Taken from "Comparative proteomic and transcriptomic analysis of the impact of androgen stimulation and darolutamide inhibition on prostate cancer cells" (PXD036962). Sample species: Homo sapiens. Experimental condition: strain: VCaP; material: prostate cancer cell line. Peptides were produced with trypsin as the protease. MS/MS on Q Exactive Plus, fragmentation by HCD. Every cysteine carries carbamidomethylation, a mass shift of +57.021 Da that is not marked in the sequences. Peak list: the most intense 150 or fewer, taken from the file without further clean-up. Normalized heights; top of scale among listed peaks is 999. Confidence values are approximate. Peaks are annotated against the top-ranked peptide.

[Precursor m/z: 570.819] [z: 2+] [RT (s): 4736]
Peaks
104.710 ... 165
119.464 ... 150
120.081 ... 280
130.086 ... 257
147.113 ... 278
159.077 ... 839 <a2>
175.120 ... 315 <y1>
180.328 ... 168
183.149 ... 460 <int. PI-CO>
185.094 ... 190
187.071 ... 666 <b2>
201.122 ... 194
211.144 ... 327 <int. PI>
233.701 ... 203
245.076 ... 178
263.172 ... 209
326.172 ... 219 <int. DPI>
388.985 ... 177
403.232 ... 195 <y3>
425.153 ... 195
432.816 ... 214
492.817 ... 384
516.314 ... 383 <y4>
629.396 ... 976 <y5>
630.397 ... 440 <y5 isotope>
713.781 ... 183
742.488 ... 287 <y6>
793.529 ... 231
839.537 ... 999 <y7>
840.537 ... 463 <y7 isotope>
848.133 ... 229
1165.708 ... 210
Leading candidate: DADPILIS(+27.99)LR - probable
PTMs: formylation on S8 | Formula: C50H85N13O17 | Monoisotopic mass: 1139.6186 Da | Bonds covered: 7 of 9 | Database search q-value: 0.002 | Organism: Homo sapiens | Precursor neutral mass: 1139.623 Da